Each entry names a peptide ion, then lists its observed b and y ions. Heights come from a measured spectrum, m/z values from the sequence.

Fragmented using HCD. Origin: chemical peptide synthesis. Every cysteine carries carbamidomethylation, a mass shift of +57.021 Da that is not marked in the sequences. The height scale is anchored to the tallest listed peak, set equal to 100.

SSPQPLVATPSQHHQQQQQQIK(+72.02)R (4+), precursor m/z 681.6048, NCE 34
175.071:15.1 <b2>
175.119:26.3 <y1>
375.235:15.0 <y2>
400.183:3.8 <b4>
488.319:12.5 <y3>
575.289:3.4 <b16³⁺>
614.982:12.4 <y14³⁺>
616.378:25.4 <y4>
697.368:14.6 <y10²⁺>
744.436:27.3 <y5>
765.898:8.7 <y11²⁺>
775.412:11.4 <y19³⁺>
872.495:16.0 <y6>
873.443:5.3 <y13²⁺>
921.970:100.0 <y14²⁺>
972.493:25.9 <y15²⁺>
990.488:4.7 <b18²⁺>
1008.012:39.9 <y16²⁺>
1057.546:45.7 <y17²⁺>
1114.088:10.8 <y18²⁺>
1128.612:12.6 <y8>
1162.615:34.8 <y19²⁺>
1256.671:16.1 <y9>
1393.729:13.2 <y10>

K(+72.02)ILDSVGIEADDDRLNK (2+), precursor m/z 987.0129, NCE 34
147.113:5.8 <y1>
261.156:2.9 <y2>
314.207:56.6 <b2>
374.240:4.8 <y3>
427.292:22.3 <b3>
530.341:18.7 <y4>
542.318:14.1 <b4>
629.350:6.1 <b5>
645.368:33.6 <y5>
760.395:28.5 <y6>
785.440:4.5 <b7>
830.413:10.8 <y15²⁺>
875.422:6.8 <y7>
946.459:26.3 <y8>
1075.501:47.4 <y9>
1188.585:18.5 <y10>
1245.607:100.0 <y11>
1344.675:27.0 <y12>
1431.707:38.3 <y13>
1443.685:6.8 <b13>
1546.734:32.1 <y14>
1659.818:39.5 <y15>

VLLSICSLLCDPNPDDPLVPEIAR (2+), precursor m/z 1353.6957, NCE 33
175.119:12.6 <y1>
213.160:5.0 <b2>
359.240:9.1 <y3>
585.336:100.0 <y5>
894.541:81.2 <y8>
1009.568:11.6 <y9>
1221.647:12.2 <y11>
1432.743:49.4 <y13>
1707.801:6.8 <y15>

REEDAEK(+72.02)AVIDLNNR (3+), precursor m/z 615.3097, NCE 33
175.119:11.9 <y1>
286.151:1.2 <b2>
289.162:3.4 <y2>
372.704:1.5 <y6²⁺>
403.205:13.3 <y3>
415.194:2.6 <b3>
465.712:21.5 <b7²⁺>
501.230:9.1 <b8²⁺>
516.289:53.5 <y4>
530.221:18.2 <b4>
550.765:1.6 <b9²⁺>
601.258:13.8 <b5>
631.316:73.4 <y5>
730.300:33.5 <b6>
744.400:100.0 <y6>
843.468:51.5 <y7>
914.505:31.8 <y8>
930.416:27.8 <b7>
1001.453:56.8 <b8>
1100.522:24.0 <b9>
1114.621:2.4 <y9>
1328.633:1.6 <b11>

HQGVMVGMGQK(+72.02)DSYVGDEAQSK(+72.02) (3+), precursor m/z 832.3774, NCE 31
110.071:63.9 <y1²⁺>
266.125:39.8 <b2>
323.146:11.9 <b3>
326.665:4.0 <b6²⁺>
355.176:20.6 <b7²⁺>
420.696:10.7 <b8²⁺>
422.215:49.7 <b4>
449.207:3.5 <b9²⁺>
453.214:3.5 <y8²⁺>
553.255:65.1 <b5>
578.262:3.5 <y10²⁺>
613.294:5.1 <b11²⁺>
634.304:3.4 <y5>
652.324:100.0 <b6>
709.345:56.2 <b7>
749.331:3.1 <y6>
799.863:3.1 <y13²⁺>
806.353:3.2 <y7>
840.385:75.4 <b8>
897.407:16.2 <b9>
922.404:8.6 <y16²⁺>
1025.466:67.3 <b10>
1270.543:3.8 <y11>
1470.659:26.6 <y12>

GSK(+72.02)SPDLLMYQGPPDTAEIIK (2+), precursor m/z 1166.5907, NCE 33
147.113:20.1 <y1>
260.197:9.3 <y2>
345.177:13.8 <b3>
373.281:10.2 <y3>
432.209:23.7 <b4>
502.324:9.5 <y4>
573.361:9.7 <y5>
674.408:23.6 <y6>
757.373:9.0 <b7>
789.435:5.9 <y7>
870.457:7.4 <b8>
886.488:9.4 <y8>
983.541:60.8 <y9>
1040.562:100.0 <y10>
1168.621:8.2 <y11>
1331.684:44.4 <y12>
1462.725:41.0 <y13>
1575.809:14.2 <y14>
1900.973:9.3 <y17>

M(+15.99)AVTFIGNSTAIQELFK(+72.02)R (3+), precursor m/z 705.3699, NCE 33
175.119:29.3 <y1>
219.080:20.4 <b2>
261.655:2.3 <y3²⁺>
318.148:35.8 <b3>
318.197:2.6 <y4²⁺>
375.235:21.5 <y2>
419.196:7.7 <b4>
446.748:1.8 <y6²⁺>
503.290:1.0 <y7²⁺>
522.303:52.6 <y3>
566.264:14.1 <b5>
632.848:0.8 <y10²⁺>
635.388:47.9 <y4>
679.348:20.1 <b6>
736.370:8.8 <b7>
764.430:69.9 <y5>
850.413:6.4 <b8>
892.489:100.0 <y6>
937.445:4.0 <b9>
1005.573:53.0 <y7>
1076.610:38.5 <y8>
1109.530:6.6 <b11>
1177.658:12.8 <y9>
1222.614:1.8 <b12>
1264.690:6.1 <y10>
1378.733:1.3 <y11>
1435.754:5.9 <y12>

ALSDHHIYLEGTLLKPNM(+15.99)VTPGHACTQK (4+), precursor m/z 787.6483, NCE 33
147.113:83.4 <y1>
185.128:31.3 <b2>
272.160:44.1 <b3>
469.230:57.4 <b8²⁺>
525.772:46.6 <b9²⁺>
618.804:28.1 <b11²⁺>
661.305:100.0 <b6>
774.389:87.4 <b7>
801.367:39.9 <y7>
937.453:54.3 <b8>
1050.537:45.6 <b9>
1563.817:43.8 <b14>

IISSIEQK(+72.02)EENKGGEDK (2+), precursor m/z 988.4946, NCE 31
147.113:21.8 <y1>
227.175:72.0 <b2>
262.140:29.4 <y2>
314.207:9.6 <b3>
391.182:10.9 <y3>
401.239:15.0 <b4>
448.204:8.4 <y4>
505.225:67.4 <y5>
514.324:11.7 <b5>
603.286:3.2 <y10²⁺>
633.320:29.8 <y6>
731.836:42.3 <y12²⁺>
747.363:29.8 <y7>
771.425:5.7 <b7>
831.894:24.4 <y14²⁺>
875.411:100.0 <y15²⁺>
876.406:29.5 <y8>
915.442:6.4 <b16²⁺>
931.953:15.2 <y16²⁺>
971.541:7.6 <b8>
1005.448:53.8 <y9>
1100.583:5.8 <b9>
1205.564:54.3 <y10>
1229.626:2.4 <b10>
1333.623:27.1 <y11>
1462.666:44.2 <y12>
1575.750:9.6 <y13>
1662.782:12.0 <y14>
1749.814:27.3 <y15>

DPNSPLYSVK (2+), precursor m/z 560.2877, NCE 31
147.113:100.0 <y1>
213.087:21.7 <b2>
246.181:6.3 <y2>
327.130:8.4 <b3>
333.213:12.3 <y3>
353.710:5.1 <y6²⁺>
397.226:3.4 <y7²⁺>
414.162:10.1 <b4>
496.277:13.2 <y4>
502.774:19.2 <y9²⁺>
511.215:0.6 <b5>
609.361:2.1 <y5>
706.413:30.3 <y6>
787.362:0.9 <b7>
793.445:17.6 <y7>
907.488:16.9 <y8>